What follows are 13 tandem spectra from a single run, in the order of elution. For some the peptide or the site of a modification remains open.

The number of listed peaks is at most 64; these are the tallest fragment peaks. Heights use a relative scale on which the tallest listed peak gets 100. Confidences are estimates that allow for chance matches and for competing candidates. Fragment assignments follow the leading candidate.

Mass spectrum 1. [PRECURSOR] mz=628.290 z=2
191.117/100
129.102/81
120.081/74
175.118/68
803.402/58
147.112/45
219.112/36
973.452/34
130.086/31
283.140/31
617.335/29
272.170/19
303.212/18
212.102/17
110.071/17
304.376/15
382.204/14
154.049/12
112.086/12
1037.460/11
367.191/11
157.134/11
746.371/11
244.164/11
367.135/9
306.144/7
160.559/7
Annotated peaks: y1 at 175.118, y2 at 303.212, y5 at 617.335, y6 at 746.371, y7 at 803.402, y9 at 1037.460, b2 at 219.112, b3 at 306.144, a2 at 191.117, R-NH3 immonium at 112.086, F immonium at 120.081
Candidate peptides:
- AFSM(ox)GEANEKR (0.95)
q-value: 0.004
Measured neutral mass: 1254.565 Da

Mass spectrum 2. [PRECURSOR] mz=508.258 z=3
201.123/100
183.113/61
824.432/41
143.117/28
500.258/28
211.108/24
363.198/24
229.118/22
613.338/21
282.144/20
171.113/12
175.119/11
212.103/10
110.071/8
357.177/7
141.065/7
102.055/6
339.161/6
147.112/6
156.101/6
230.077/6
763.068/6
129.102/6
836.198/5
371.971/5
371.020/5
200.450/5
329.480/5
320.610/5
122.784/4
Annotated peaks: nothing assigned
Candidate peptides: no reliable match
Measured neutral mass: 1521.752 Da

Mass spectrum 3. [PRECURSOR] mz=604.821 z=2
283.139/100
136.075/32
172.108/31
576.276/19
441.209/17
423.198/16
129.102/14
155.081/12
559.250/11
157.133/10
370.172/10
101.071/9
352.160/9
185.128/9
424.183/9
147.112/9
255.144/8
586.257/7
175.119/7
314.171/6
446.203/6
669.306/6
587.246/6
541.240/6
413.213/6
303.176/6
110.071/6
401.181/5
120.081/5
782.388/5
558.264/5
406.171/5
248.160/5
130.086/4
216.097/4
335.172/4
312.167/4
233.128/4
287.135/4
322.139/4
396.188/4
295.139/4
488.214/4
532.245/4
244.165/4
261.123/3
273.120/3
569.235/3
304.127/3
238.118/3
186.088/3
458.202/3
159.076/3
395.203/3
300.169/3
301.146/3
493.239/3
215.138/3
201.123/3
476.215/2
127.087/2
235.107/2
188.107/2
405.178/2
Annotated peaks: y1 at 175.119, y3 at 303.176, y5 at 532.245, y6 at 669.306, y7 at 782.388, b2 at 185.128, b3 at 314.171, y4-NH3 at 401.181, a2 at 157.133, H immonium at 110.071
Candidate peptides:
- AIEILHNDGAR (0.90)
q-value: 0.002
From protein: Uncharacterized protein (PCOR1329_LOCUS46941, A0ABN9UB51)
Measured neutral mass: 1207.627 Da

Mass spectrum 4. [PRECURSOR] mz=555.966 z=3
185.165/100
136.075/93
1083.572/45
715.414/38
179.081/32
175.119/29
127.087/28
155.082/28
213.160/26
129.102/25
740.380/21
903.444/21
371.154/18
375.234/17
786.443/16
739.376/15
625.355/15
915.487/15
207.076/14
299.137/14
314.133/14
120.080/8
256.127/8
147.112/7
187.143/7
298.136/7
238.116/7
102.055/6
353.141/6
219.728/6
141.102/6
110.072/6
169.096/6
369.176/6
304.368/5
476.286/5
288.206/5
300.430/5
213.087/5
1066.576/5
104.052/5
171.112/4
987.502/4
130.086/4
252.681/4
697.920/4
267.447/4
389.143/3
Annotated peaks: y1 at 175.119, y2 at 288.206, y3 at 375.234, y6 at 715.414, y7 at 786.443, y8 at 915.487, y10 at 1083.572, b2 at 213.160, a2 at 185.165, GPT-H2O internal at 238.116, GPT internal at 256.127, PTD internal at 314.133, PAEA internal at 369.176, GPTD internal at 371.154, E immonium at 102.055
Candidate peptides:
- VLGPTDPAEAPKDSLR (0.95)
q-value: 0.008
From protein: Nucleoside-diphosphate kinase (PCOR1329_LOCUS20927, A0ABN9RI60)
Measured neutral mass: 1664.876 Da

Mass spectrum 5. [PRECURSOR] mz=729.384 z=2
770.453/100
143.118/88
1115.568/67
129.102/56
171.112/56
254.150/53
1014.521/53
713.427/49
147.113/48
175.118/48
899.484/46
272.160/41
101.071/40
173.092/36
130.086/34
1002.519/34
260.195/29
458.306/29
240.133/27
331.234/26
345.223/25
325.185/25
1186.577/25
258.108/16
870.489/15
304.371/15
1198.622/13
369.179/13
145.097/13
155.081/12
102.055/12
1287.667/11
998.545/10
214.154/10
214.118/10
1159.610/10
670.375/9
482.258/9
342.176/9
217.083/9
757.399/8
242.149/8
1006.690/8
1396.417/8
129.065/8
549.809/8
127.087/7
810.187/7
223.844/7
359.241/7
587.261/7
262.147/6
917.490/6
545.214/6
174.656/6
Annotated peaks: y1 at 175.118, y3 at 345.223, y4 at 458.306, y7 at 713.427, y8 at 770.453, y9 at 899.484, y10 at 1014.521, y11 at 1115.568, b2 at 171.112, b3 at 272.160, b3-H2O at 254.150, b4-H2O at 325.185, a2 at 143.118, GP-CO internal at 127.087, TA-CO internal at 145.097, GP internal at 155.081, TA internal at 173.092, TD internal at 217.083, E immonium at 102.055
Candidate peptides:
- GITATDEGPGTIGIR (0.99)
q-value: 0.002
Measured neutral mass: 1456.753 Da

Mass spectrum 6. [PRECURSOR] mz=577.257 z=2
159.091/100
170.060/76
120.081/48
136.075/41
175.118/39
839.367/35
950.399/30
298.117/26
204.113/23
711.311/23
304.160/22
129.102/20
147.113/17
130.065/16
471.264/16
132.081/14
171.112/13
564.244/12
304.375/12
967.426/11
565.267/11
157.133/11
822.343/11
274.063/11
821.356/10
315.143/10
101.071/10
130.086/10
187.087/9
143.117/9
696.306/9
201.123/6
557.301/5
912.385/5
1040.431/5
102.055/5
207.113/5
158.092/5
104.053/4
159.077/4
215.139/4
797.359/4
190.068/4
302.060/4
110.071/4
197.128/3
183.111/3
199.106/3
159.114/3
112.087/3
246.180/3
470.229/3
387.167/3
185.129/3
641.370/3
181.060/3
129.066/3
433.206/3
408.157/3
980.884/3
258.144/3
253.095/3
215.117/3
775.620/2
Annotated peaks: y1 at 175.118, y2 at 304.160, y3 at 433.206, y4 at 564.244, y5 at 711.311, y6 at 839.367, y7 at 967.426, b2 at 315.143, y1-NH3 at 158.092, y6-H2O at 821.356, y6-NH3 at 822.343, y7-NH3 at 950.399, b2-NH3 at 298.117, FME internal at 408.157, Q immonium at 101.071, E immonium at 102.055, M immonium at 104.053, R-NH3 immonium at 112.087, F immonium at 120.081, W immonium at 159.091
Candidate peptides:
- WQQFMEER (0.99)
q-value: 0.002
From protein: Ribosome biogenesis regulatory protein (PCOR1329_LOCUS67262, A0ABN9WGY4)
Measured neutral mass: 1152.499 Da

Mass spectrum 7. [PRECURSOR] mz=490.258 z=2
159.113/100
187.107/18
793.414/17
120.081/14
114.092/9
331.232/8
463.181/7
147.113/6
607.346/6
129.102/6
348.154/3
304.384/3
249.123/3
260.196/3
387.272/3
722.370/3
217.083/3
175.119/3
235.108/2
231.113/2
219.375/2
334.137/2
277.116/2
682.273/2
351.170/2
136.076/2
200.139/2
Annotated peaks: y1 at 147.113, y2 at 260.196, y3 at 331.232, y5 at 607.346, y6 at 722.370, y7 at 793.414, b2 at 187.107, y1-H2O at 129.102, a2 at 159.113, FE-CO internal at 249.123, FE internal at 277.116, ADF internal at 334.137, FEA internal at 348.154, ADFE internal at 463.181, F immonium at 120.081
Candidate peptides:
- SVADFEALK (0.95)
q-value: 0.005
From protein: Uncharacterized protein (PCOR1329_LOCUS1615, A0ABN9PJ86)
Measured neutral mass: 978.501 Da

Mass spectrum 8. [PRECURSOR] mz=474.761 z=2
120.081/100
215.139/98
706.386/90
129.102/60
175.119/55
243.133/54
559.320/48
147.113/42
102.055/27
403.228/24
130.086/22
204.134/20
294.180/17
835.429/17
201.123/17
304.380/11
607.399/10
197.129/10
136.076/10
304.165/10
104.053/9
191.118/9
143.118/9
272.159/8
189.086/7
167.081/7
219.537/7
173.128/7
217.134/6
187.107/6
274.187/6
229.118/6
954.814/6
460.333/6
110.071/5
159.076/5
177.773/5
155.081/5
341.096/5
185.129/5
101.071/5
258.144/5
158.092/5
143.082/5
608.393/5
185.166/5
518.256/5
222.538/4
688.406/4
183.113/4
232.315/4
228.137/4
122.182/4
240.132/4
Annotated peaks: y1 at 175.119, y2 at 304.165, y3 at 403.228, y5 at 559.320, y6 at 706.386, y7 at 835.429, b2 at 243.133, y1-NH3 at 158.092, a2 at 215.139, VE-CO internal at 201.123, VE internal at 229.118, E immonium at 102.055, F immonium at 120.081
Candidate peptides:
- LEFGVVER (0.90)
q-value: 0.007
Measured neutral mass: 947.507 Da

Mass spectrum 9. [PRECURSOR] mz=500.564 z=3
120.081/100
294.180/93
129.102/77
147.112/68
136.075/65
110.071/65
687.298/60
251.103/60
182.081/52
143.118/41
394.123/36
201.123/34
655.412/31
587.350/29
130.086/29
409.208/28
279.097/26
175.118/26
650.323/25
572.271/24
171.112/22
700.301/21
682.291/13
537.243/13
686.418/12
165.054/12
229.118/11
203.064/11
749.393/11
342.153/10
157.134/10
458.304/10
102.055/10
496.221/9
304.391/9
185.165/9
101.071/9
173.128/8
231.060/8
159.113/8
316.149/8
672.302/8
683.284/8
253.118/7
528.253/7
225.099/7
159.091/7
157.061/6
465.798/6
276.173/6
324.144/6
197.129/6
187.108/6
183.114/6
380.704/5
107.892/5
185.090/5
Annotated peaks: y1 at 147.112, y2 at 294.180, y3 at 409.208, y4 at 572.271, y5 at 687.298, b3 at 342.153, b5 at 528.253, b7 at 700.301, y1-H2O at 129.102, y1-NH3 at 130.086, b3-H2O at 324.144, b7-H2O at 682.291, b10-H2O++ at 537.243, GI-CO internal at 143.118, SV-CO internal at 159.113, GI internal at 171.112, SV internal at 187.108, ID-CO internal at 201.123, HS internal at 225.099, ID internal at 229.118, DY-CO internal at 251.103, DY internal at 279.097, DYD internal at 394.123, H immonium at 110.071, F immonium at 120.081, Y immonium at 136.075
Candidate peptides:
- FGHSVDGIDYDFK (0.99)
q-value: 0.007
Measured neutral mass: 1498.670 Da

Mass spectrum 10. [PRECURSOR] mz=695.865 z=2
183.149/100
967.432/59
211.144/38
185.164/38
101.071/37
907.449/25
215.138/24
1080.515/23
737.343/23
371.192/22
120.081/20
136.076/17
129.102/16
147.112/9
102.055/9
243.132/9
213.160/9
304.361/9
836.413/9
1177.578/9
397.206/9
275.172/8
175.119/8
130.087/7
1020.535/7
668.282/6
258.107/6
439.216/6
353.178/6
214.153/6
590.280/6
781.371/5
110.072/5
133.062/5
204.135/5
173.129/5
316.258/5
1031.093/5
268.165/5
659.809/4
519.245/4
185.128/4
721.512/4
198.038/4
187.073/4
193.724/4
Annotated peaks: y1 at 147.112, y2 at 204.135, y3 at 275.172, y5 at 519.245, y6 at 590.280, y7 at 737.343, y8 at 836.413, y9 at 907.449, y10 at 1020.535, b2 at 243.132, b3 at 371.192, y1-H2O at 129.102, y1-NH3 at 130.087, b3-H2O at 353.178, a2 at 215.138, EAG internal at 258.107, Q immonium at 101.071, E immonium at 102.055, F immonium at 120.081
Candidate peptides:
- LEQLAVFADEAGK (0.99)
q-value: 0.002
From protein: XRE family transcriptional regulator (PCOR1329_LOCUS39059, A0ABN9TH79)
Measured neutral mass: 1389.715 Da

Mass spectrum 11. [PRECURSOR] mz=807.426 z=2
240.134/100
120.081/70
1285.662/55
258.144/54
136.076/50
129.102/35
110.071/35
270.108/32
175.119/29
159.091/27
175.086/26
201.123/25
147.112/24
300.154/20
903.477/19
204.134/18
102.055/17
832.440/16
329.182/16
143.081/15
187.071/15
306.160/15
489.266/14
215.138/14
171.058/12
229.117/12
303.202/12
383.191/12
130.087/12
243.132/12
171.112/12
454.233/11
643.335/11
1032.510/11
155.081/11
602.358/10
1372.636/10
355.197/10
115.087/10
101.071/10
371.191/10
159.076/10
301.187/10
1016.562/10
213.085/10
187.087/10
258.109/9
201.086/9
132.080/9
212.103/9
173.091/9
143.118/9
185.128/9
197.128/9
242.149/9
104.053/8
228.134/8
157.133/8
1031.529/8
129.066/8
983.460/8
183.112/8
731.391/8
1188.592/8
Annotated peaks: y1 at 147.112, y2 at 204.134, y3 at 303.202, y5 at 489.266, y7 at 731.391, y8 at 832.440, y9 at 903.477, y10 at 1016.562, y13 at 1285.662, y13++ at 643.335, b3 at 258.144, b4 at 329.182, y1-H2O at 129.102, y1-NH3 at 130.087, b3-H2O at 240.134, a4 at 301.187, PGD internal at 270.108, DLA internal at 300.154, PGDL internal at 383.191, E immonium at 102.055
Candidate peptides:
- GSLAPGDLATELGEVGK (0.99)
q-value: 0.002
Measured neutral mass: 1612.837 Da

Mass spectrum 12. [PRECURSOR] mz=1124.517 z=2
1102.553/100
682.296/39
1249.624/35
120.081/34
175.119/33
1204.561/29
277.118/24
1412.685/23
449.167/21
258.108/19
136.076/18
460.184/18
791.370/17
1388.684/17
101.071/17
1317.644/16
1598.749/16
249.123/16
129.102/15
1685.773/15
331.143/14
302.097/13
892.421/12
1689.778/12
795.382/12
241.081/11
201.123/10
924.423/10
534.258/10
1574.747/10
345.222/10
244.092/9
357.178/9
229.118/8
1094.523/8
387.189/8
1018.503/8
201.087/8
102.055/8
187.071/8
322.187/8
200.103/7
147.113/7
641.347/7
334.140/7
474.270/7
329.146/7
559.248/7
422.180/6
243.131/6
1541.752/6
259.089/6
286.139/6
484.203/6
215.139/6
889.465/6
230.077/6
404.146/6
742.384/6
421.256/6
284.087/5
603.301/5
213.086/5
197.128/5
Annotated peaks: nothing assigned
Candidate peptides: no peptide assigned
Measured neutral mass: 2247.019 Da

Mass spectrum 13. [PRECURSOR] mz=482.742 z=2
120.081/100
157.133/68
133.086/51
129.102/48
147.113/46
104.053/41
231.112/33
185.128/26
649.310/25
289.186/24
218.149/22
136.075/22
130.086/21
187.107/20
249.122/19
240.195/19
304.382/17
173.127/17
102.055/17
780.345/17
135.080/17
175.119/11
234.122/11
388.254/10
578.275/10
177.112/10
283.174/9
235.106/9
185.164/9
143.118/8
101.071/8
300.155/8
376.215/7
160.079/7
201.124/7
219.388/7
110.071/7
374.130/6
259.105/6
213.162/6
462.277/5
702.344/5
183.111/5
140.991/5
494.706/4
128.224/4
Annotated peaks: y1 at 147.113, y2 at 218.149, y3 at 289.186, y4 at 376.215, y6 at 578.275, y7 at 649.310, y8 at 780.345, b2 at 185.128, y1-H2O at 129.102, y1-NH3 at 130.086, y2-NH3 at 201.124, a2 at 157.133, M immonium at 104.053
Candidate peptides:
- ALMASDSAAK (0.98)
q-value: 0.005
Measured neutral mass: 963.469 Da

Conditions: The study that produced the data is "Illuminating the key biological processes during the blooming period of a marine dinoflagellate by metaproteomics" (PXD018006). Origin (species): Prorocentrum donghaiense. Trypsin digestion, Strata-X C18 desalting, high-pH reversed-phase fractionation into 10 fractions, each analysed twice by nano-LC-MS/MS on a Q Exactive HF, data-dependent top-30 acquisition, label-free. Recorded for this sample: material: cells (field phytoplankton); setting: coastal sea, dinoflagellate bloom area; extract: tryptic peptides, high-pH reversed-phase fraction. Enzyme: trypsin. Precursors were fragmented using HCD; instrument: Q Exactive HF.